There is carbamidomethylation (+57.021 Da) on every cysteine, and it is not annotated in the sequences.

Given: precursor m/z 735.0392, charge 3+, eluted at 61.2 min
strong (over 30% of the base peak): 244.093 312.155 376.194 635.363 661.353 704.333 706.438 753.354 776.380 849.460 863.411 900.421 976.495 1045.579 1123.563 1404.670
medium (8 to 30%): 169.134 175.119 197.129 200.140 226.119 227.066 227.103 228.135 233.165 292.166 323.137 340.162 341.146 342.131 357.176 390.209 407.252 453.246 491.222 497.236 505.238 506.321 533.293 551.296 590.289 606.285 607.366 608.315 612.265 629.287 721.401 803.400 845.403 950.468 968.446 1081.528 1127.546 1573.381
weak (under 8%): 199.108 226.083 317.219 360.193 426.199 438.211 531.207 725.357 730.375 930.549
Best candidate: DQLSANPQNIFLSNGASEAVK (very likely); or SGGVHLGLQPENIFFTDQSR as its M+1 isotope (long shot)
More than one sequence is compatible with the scan.
PTMs: none
Molecular formula: C94H151N27O34
Monoisotopic mass: 2202.0917 Da
Share of listed intensity explained: 16%
Bonds covered: 8 of 20
Peak identities (first sequence): 226.083: b2-18 | 227.066: b2-17 | 244.093: b2 | 317.219: y3 | 357.176: b3 | 426.199: b4-18 | 497.236: b5-18 | 533.293: y5 | 612.265: b6-17 | 629.287: b6 | 661.353: y7 | 730.375: y14-18^2 | 845.403: y9-17 | 968.446: b9 | 1081.528: b10
Likely co-fragmented peptide: RLHVEVPVDPVYKPEDLFVNVDSNR, 4+, precursor 734.89. Ions: 175.119: y1 | 376.194: y3 | 407.252: b3 | 491.222: y4 | 506.321: b4 | 590.289: y5 | 635.363: b5 | 704.333: y6 | 803.400: y7 | 930.549: b8 | 950.468: y8 | 1045.579: b9 | 1404.670: y12

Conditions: Derived from Schistosoma mansoni. The proteins underwent trypsin digestion.